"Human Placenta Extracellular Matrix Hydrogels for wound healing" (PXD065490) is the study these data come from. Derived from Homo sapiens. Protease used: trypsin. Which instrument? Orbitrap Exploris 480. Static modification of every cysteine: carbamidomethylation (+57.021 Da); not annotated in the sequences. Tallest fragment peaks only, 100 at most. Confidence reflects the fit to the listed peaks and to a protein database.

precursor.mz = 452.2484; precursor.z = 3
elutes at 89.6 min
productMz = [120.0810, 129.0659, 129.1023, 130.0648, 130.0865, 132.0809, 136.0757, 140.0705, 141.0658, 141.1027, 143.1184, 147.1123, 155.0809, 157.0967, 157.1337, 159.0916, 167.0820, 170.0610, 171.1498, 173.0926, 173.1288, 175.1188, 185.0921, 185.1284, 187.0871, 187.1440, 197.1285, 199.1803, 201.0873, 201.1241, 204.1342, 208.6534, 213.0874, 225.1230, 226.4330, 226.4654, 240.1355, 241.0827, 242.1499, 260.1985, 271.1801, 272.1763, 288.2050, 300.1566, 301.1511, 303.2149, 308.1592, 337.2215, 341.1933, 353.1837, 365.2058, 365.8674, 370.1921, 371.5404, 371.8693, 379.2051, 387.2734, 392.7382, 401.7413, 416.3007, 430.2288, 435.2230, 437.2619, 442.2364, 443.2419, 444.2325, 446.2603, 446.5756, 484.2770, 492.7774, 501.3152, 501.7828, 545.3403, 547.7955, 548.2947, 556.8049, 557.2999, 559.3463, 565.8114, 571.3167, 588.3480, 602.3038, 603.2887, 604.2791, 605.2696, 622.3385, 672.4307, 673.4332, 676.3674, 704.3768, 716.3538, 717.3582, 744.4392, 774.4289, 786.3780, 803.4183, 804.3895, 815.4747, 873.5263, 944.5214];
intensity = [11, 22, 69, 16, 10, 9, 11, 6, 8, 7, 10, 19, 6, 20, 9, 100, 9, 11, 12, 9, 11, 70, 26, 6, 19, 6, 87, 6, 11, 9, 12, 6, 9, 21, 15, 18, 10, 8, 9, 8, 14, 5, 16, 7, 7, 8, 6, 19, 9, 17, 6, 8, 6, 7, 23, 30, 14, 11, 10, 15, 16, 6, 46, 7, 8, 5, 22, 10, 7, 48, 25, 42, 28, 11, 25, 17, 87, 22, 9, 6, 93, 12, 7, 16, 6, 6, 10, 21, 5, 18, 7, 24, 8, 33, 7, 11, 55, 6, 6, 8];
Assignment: [-17.0265]-QLQEAEKELKR [99%]
Modifications: cyclisation to pyroglutamate on the N-terminus
Formula: C58H99N17O20
Calculated monoisotopic mass: 1353.7252 Da
Error: -1.4 ppm
Matched intensity: 32%
Bonds covered: 9 of 10
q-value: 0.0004
Fragment annotation:
- y1, 175.1188
- a2, 197.1285
- y3^2, 208.6534
- b2, 225.1230
- y2, 303.2149
- y5^2, 337.2215
- b3, 353.1837
- y6-H2O^2, 392.7382
- y6^2, 401.7413
- y3, 416.3007
- y7^2, 437.2619
- precursor-NH3^3, 446.5756
- y8-H2O^2, 492.7774
- y8^2, 501.7828
- y4, 545.3403
- y9-H2O^2, 556.8049
- y9-NH3^2, 557.2999
- y9^2, 565.8114
- y5, 673.4332
- y7, 873.5263